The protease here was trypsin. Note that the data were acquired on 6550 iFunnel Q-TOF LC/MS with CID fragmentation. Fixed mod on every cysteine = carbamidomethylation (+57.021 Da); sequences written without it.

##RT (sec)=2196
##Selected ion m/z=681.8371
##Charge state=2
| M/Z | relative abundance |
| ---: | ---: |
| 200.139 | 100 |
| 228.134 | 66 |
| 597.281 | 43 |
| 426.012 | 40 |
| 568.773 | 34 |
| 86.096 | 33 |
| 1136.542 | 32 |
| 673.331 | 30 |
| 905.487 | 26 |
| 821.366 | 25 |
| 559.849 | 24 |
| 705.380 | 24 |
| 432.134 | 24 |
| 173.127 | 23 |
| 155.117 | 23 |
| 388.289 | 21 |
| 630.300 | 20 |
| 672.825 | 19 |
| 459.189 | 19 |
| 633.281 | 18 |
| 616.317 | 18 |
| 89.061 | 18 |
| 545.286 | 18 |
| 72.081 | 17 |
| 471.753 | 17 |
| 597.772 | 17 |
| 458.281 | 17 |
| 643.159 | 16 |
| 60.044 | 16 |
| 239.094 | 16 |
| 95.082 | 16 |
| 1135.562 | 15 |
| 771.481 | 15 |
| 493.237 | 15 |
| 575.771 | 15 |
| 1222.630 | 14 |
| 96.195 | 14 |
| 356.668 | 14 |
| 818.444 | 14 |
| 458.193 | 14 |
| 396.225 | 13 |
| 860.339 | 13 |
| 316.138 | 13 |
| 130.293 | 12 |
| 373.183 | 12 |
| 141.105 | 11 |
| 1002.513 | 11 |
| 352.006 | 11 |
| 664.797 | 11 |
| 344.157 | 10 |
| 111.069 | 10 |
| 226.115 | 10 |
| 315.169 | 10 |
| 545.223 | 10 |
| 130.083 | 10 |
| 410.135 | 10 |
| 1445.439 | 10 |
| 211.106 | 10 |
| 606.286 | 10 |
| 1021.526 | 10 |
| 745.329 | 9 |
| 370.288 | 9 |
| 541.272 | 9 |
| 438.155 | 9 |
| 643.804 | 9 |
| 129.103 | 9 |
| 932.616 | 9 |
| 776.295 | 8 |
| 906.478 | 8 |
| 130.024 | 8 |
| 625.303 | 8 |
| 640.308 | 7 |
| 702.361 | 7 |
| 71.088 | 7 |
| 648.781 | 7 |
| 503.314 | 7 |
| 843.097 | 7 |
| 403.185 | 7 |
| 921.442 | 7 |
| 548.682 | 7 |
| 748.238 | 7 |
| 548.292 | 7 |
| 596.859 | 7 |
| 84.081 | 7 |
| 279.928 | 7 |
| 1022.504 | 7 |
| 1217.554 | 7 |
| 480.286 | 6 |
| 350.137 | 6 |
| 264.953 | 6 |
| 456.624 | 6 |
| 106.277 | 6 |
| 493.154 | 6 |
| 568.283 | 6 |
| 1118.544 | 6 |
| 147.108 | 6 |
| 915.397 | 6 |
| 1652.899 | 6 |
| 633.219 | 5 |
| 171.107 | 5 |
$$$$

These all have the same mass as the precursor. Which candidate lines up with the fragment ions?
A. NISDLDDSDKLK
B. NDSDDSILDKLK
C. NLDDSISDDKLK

Option C: NLDDSISDDKLK.

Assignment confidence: probable, 90%
Matched peaks:
- Imm-S, 60.044
- Imm-K-NH3, 84.081
- Imm-L/I, 86.096
- y1-H2O, 129.103
- a2, 200.139
- b2-NH3, 211.106
- b2, 228.134
- a3, 315.169
- y3, 388.289
- int DSIS, 403.185
- b4, 458.193
- y4, 503.314
- b5, 545.223
- y10(2+), 568.283
- y11-NH3(2+), 616.317
- p-H2O(2+), 672.825
- p-NH3(2+), 673.331
- y6, 705.380
- b7, 745.329
- y8, 905.487
- y9-H2O, 1002.513
- y10, 1135.562